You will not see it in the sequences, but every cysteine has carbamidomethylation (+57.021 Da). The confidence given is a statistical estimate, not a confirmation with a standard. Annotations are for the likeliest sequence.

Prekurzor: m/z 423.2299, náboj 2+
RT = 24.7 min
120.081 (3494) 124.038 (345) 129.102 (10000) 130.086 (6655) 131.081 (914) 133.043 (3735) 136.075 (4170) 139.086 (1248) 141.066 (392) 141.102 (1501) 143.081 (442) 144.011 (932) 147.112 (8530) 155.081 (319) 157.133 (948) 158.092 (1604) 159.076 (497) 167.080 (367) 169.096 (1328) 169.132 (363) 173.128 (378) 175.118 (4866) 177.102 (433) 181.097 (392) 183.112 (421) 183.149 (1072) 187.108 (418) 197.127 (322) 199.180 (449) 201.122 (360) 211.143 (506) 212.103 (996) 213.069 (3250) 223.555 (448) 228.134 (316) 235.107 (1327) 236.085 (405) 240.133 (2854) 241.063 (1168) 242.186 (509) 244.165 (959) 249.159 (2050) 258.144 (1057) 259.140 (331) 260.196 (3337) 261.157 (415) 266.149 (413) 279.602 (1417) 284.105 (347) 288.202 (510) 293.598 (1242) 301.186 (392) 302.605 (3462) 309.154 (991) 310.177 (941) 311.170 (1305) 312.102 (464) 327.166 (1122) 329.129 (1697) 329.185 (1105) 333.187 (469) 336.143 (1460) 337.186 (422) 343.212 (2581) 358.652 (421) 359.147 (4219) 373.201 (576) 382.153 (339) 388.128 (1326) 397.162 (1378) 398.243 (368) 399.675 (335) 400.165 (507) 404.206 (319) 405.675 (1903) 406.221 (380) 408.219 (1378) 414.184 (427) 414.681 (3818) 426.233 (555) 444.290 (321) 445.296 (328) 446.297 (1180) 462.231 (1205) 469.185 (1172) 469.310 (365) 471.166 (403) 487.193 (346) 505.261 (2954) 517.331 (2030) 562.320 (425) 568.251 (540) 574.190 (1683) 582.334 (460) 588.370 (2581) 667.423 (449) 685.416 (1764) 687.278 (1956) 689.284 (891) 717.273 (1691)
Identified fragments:
- y1 +K, 147.11
- y2 +L, 260.20
- y4 +SV, 446.30
- y5 +A, 517.33
- y6 +A, 588.37
- y7 +P, 685.42
- y7++, 343.21
- b3 +CPA, 329.13
- b4 +A, 400.17
- b5 +S, 487.19
- y1-H2O, 129.10
- y1-NH3, 130.09
- y2-H2O, 242.19
- y7-H2O, 667.42
- b4-H2O, 382.15
- b5-H2O, 469.19
- b6-H2O, 568.25
- a1, 133.04
- int(PAA), 240.13
- int(ASV), 258.14
- int(PAAS), 327.17
- int(PAASV), 426.23
First choice: CPAASVLK, 0.99
Elemental formula: C36H64N10O11S; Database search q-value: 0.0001; From protein: RING finger protein 214 (Rnf214, Q8BFU3)

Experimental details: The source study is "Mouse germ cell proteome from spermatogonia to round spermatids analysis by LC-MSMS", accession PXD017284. The sample comes from Mus musculus. The sample: material: male germ cells; fraction: fraction 3. The peptides come from proteins digested with trypsin. Spectra from Q Exactive HF, fragmentation method HCD.